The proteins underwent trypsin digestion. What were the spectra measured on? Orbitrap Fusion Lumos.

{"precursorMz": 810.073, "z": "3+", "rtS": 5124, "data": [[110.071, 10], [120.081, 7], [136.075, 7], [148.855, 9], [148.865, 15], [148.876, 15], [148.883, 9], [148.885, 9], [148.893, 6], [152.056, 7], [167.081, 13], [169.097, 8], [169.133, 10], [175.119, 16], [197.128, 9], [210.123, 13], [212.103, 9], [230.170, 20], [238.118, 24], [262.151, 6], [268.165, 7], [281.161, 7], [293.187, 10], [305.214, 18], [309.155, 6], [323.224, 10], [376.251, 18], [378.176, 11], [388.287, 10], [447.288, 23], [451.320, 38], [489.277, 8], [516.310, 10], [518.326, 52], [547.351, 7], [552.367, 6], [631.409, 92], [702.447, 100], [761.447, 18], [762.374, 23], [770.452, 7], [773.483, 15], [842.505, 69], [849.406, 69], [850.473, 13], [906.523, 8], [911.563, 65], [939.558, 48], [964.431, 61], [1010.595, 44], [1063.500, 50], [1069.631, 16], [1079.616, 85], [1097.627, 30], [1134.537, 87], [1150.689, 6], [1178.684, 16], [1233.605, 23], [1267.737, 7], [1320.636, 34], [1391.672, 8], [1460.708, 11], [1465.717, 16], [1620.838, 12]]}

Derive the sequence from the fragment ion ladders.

Precursor (3+) at m/z 810.073: neutral mass 2427.197 Da.

y ions, from the C-terminus, starting at water plus a proton (19.018):
y1 175.119: +156.101 = R
y2 262.151: +87.032 = S
y4 489.277: +227.126 = a gap that may be A + R, or L/I + N, or Q + V (this step gives no order)
y? 762.374: +273.097 = a gap that may be C(+57.02) + L/I, or S + W (this step gives no order)
y? 849.406: +87.032 = S
y? 964.431: +115.025 = D
y? 1063.500: +99.069 = V
y? 1134.537: +71.037 = A
y? 1233.605: +99.068 = V
y? 1320.636: +87.031 = S
y? 1391.672: +71.036 = A
The whole peptide (MH+) lies 1036.53 above the last y ion, matching an unread stretch

b ladder as read from the N-terminus, with a proton (1.007) as the base:
b1 376.251: +375.244 = A with the terminal +304.21
b2 447.288: +71.037 = A
b3 518.326: +71.038 = A
b4 631.409: +113.083 = L/I
b5 702.447: +71.038 = A
b6 773.483: +71.036 = A

Given the precursor mass, the b ion at 773.483 and the y ion at 1391.672 break bonds that are 264.06 apart: an unread stretch

From these steps alone: [TMTpro]-AAALAA[264.06]ASVAVDS[273.097][227.126]SR. L is written for L/I.

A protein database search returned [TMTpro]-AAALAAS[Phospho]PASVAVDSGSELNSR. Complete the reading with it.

S[Phospho]P accounts for the 264.06 gap (calc. 264.051).
GSE accounts for the 273.097 gap (calc. 273.096).
LN accounts for the 227.126 gap (calc. 227.127).
Its calculated mass is 2427.197 Da, and the precursor gives 2427.197.

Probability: 99%
Fragment ions:
* 169.097 = int PA
* 175.119 = y1
* 262.151 = y2
* 305.214 = intact tag
* 376.251 = b1
* 447.288 = b2
* 489.277 = y4
* 518.326 = b3
* 631.409 = b4
* 702.447 = b5
* 762.374 = y7
* 773.483 = b6
* 842.505 = b7-H3PO4
* 849.406 = y8
* 939.558 = b8-H3PO4
* 964.431 = y9
* 1010.595 = b9-H3PO4
* 1063.500 = y10
* 1097.627 = b10-H3PO4
* 1134.537 = y11
* 1233.605 = y12
* 1267.737 = b12-H3PO4
* 1320.636 = y13
* 1391.672 = y14